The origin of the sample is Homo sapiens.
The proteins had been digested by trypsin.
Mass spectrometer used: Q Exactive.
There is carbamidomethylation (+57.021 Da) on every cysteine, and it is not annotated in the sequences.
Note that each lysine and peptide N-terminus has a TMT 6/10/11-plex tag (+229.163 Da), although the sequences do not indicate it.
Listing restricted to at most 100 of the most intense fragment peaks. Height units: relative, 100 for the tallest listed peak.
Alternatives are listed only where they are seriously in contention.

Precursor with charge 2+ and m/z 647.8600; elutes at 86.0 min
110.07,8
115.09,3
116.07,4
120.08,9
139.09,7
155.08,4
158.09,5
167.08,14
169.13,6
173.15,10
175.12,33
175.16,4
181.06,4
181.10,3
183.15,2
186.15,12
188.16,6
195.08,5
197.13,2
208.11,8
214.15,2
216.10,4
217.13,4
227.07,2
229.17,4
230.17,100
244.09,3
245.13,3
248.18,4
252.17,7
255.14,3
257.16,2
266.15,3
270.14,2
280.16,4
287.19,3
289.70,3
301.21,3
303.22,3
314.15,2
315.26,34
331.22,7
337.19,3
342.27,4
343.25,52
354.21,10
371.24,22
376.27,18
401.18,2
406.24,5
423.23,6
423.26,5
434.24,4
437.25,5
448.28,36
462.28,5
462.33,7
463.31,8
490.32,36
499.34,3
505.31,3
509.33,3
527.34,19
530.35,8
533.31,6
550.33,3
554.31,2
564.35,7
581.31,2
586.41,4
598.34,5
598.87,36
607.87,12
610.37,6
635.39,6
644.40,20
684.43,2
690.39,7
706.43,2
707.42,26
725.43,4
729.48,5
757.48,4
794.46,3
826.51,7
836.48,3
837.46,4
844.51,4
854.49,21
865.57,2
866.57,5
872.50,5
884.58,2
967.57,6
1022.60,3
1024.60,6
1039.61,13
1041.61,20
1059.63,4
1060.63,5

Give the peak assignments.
{"230.17": "tag ion", "343.25": "b1", "490.32": "b2", "598.87": "precursor-H3PO4(2+)", "315.26": "a1", "175.12": "y1", "707.42": "y7-H3PO4", "371.24": "y3", "854.49": "y8-H3PO4", "644.40": "b4", "354.21": "y3-NH3", "120.08": "Imm-F", "826.51": "b6-H3PO4", "462.33": "a2", "610.37": "y6-H3PO4", "729.48": "a5", "158.09": "y1-NH3", "757.48": "b5", "257.16": "y2-NH3"}

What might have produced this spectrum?
- IFPGLS(+79.97)PVR (confidence 0.99)

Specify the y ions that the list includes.
y1 and y3.

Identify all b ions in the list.
b1, b2, b4 and b5.

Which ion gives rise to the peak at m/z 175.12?
m/z 175.12 corresponds to y1, i.e. the last residue (R), charge 1+.

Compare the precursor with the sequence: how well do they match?
The deviation from the calculated m/z of 647.8597 is +0.4 ppm.